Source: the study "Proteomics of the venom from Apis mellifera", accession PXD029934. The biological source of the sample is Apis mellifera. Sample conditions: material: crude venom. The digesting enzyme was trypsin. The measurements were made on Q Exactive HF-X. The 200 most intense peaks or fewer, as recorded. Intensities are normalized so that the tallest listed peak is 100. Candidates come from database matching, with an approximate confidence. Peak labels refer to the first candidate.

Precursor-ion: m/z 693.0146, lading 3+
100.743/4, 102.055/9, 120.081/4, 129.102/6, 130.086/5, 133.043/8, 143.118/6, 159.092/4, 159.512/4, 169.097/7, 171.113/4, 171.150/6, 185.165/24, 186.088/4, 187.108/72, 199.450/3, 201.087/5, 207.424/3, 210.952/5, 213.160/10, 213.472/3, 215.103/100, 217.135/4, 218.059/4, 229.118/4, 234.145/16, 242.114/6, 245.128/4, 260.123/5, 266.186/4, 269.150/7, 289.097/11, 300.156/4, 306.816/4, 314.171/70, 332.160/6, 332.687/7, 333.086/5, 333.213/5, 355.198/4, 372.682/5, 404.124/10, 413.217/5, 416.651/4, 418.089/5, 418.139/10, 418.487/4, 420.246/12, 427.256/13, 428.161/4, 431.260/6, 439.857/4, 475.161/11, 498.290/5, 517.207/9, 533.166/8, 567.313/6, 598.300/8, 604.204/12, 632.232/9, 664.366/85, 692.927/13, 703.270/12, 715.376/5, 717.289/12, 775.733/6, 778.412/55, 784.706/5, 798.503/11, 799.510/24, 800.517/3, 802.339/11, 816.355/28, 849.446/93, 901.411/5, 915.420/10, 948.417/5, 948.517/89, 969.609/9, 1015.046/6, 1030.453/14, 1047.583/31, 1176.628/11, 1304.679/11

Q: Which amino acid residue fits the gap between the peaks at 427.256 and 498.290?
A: The step is 71.034; alanine (A) has residue mass 71.037 and matches it.

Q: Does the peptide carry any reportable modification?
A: Yes, report carbamidomethylation on C7.

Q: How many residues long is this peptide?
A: Length: 20 residues.

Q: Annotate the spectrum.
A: immonium E = 102.055, immonium F = 120.081, y1-H2O+ = 129.102, y1-NH3+ = 130.086, immonium C(cam) = 133.043, VA-CO internal = 143.118, VA internal = 171.113, VI-CO internal = 185.165, AN internal = 186.088, a2+ = 187.108, AE internal = 201.087, VI internal = 213.160, b2+ = 215.103, PF-CO internal = 217.135, C(+57.02)G internal = 218.059, EV internal = 229.118, y2+ = 234.145, PF internal = 245.128, C(+57.02)GA internal = 289.097, IAD internal = 300.156, b3+ = 314.171, PFS internal = 332.160, y6++ = 332.687, DC(+57.02)G internal = 333.086, y3+ = 333.213, ADC(+57.02)G internal = 404.124, C(+57.02)GAE internal = 418.139, y4+ = 420.246, b4+ = 427.256, b5+ = 498.290, y5+ = 567.313, y6+ = 664.366, y7+ = 778.412, y8+ = 849.446, b9+ = 901.411, y9+ = 948.517, b10+ = 1030.453, y10+ = 1047.583, y11+ = 1176.628, y13+ = 1304.679

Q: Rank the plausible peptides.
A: DVVIADC(+57.02)GAEVVANPFSVSK
Confidence: very strong

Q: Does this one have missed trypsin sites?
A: None were missed.

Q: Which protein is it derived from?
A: Peptidyl-prolyl cis-trans isomerase (Ppib, A0A7M6UEA8), residues 182 to 201.

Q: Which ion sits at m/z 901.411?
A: Peak m/z 901.411 -> b9+: the first 9 residues (DVVIADCGA), charge 1+.

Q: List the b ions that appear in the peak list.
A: b2, b3, b4, b5, b9 and b10.